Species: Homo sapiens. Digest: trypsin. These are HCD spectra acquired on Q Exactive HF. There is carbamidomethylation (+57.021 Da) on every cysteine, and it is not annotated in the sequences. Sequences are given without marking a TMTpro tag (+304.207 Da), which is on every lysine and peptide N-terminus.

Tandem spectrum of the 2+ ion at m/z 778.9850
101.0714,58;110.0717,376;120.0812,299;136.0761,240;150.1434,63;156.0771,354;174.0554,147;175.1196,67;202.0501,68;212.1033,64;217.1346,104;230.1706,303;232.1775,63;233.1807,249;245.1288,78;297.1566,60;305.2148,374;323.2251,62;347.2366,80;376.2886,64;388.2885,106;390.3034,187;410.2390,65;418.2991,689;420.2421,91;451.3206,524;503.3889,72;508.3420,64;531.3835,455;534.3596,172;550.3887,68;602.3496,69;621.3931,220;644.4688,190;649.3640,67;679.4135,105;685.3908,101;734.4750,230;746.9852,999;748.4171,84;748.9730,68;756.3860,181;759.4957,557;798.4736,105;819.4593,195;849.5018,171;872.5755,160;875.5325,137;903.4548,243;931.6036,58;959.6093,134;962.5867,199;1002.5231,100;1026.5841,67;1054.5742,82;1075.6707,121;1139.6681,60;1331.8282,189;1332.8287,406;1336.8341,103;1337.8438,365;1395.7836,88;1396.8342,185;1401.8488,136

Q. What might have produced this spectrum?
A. LILDLSM[+15.9949]K (near certain, 99%)

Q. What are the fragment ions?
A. 305.2148 [tag ion] | 390.3034 [a1] | 418.2991 [b1] | 451.3206 [y1] | 503.3889 [a2] | 531.3835 [b2] | 534.3596 [y2-CH4SO] | 621.3931 [y3-CH4SO] | 644.4688 [b3] | 685.3908 [y3] | 734.4750 [y4-CH4SO] | 746.9852 [parent-CH4SO++] | 759.4957 [b4] | 798.4736 [y4] | 849.5018 [y5-CH4SO] | 872.5755 [b5] | 959.6093 [b6] | 962.5867 [y6-CH4SO] | 1026.5841 [y6] | 1075.6707 [y7-CH4SO] | 1139.6681 [y7]

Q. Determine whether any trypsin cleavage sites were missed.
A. The peptide contains none.

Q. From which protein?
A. Spermine synthase (SMS, P52788), residues 297 to 304.